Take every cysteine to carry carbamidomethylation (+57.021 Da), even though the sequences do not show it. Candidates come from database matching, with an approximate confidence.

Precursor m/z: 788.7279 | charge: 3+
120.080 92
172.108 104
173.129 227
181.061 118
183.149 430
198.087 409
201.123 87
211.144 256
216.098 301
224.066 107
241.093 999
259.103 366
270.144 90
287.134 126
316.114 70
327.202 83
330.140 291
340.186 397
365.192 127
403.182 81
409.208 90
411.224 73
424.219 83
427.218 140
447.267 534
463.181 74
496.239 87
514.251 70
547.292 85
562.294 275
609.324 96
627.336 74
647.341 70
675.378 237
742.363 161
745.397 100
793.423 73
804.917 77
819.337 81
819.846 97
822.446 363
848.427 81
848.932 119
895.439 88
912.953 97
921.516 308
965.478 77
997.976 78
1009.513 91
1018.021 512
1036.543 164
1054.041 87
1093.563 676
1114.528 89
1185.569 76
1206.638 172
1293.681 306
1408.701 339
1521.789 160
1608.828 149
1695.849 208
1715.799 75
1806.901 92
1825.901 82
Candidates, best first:
1. [Carbamyl]-SQAPLESSLDSLGDVFLDSGRK: 99%
Chemical formula: C100H162N28O38
Mass error: +0.6 ppm
Bond coverage: 16 of 21
Source protein: Nuclear mitotic apparatus protein 1 (NUMA1, Q14980)
Organism: Homo sapiens
Fragment annotation: y4 (447.267), y5 (562.294), y6 (675.378), y7 (822.446), y8 (921.516), y9 (1036.543), y10 (1093.563), y11 (1206.638), y12 (1293.681), y12²⁺ (647.341), y13 (1408.701), y14 (1521.789), y15 (1608.828), y15²⁺ (804.917), y16 (1695.849), y16²⁺ (848.427), y17²⁺ (912.953), y19²⁺ (1018.021), b2 (259.103), b3 (330.140), y3-NH3²⁺ (172.108), y17-H2O (1806.901), y19-NH3²⁺ (1009.513), b2-H2O (241.093), SL-CO internal (173.129), PL-CO internal (183.149), SL internal (201.123), PL internal (211.144), PLE internal (340.186), SSLD internal (403.182), APLE internal (411.224), PLES internal (427.218), PLESS internal (514.251), PLESSL internal (627.336), imm. F (120.080), y16²⁺ iso1 (848.932)

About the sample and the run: Sample from Homo sapiens. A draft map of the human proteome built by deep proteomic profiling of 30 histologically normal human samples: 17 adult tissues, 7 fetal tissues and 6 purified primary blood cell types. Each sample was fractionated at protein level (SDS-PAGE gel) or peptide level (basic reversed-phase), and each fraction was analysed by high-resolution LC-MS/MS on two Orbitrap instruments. Conditions of this sample: clinical group: histologically normal; time: adult; material: CD4+ T cells; extract: basic reversed-phase peptide fractionation; method: basic reversed-phase fractionation, LTQ Orbitrap Elite; fraction: 22. Digestion was done with trypsin. Peptide fragmentation: HCD.